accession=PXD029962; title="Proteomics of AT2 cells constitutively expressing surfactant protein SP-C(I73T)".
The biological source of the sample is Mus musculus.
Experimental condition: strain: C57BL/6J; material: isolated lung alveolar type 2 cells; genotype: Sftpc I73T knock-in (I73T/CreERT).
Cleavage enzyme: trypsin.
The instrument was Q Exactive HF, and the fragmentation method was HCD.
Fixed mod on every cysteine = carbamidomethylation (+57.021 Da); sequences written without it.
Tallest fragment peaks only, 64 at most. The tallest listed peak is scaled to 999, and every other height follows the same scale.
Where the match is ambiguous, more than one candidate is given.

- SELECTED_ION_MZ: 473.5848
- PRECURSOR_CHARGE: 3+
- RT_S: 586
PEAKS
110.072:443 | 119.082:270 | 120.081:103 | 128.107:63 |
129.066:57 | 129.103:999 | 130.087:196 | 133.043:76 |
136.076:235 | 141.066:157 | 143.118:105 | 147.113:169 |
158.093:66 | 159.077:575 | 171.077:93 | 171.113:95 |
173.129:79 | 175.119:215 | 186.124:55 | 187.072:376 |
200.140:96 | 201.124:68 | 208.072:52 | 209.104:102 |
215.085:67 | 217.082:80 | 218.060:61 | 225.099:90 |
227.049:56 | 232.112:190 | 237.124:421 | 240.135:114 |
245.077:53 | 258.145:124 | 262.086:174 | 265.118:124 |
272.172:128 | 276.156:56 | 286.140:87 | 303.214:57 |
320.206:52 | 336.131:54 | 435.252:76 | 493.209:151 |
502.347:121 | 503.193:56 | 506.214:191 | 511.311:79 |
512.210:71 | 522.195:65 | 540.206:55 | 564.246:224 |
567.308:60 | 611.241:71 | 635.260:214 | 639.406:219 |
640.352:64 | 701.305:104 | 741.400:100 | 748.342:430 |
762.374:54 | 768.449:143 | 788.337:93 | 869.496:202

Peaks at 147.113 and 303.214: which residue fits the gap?
Gap: 156.101 | Match: arginine (R) | Residue mass: 156.101

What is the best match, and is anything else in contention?
#1 DAVTYTEHAKRK (99%)

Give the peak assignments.
y1 (147.11); y2 (303.21); y4 (502.35); y5 (639.41); y5++ (320.21); y6 (768.45); y7 (869.50); y7++ (435.25); y9++ (567.31); b2 (187.07); b3 (286.14); y1-H2O (129.10); y1-NH3 (130.09); a2 (159.08); a3 (258.15); imm. H (110.07); imm. Y (136.08)

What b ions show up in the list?
b2 and b3.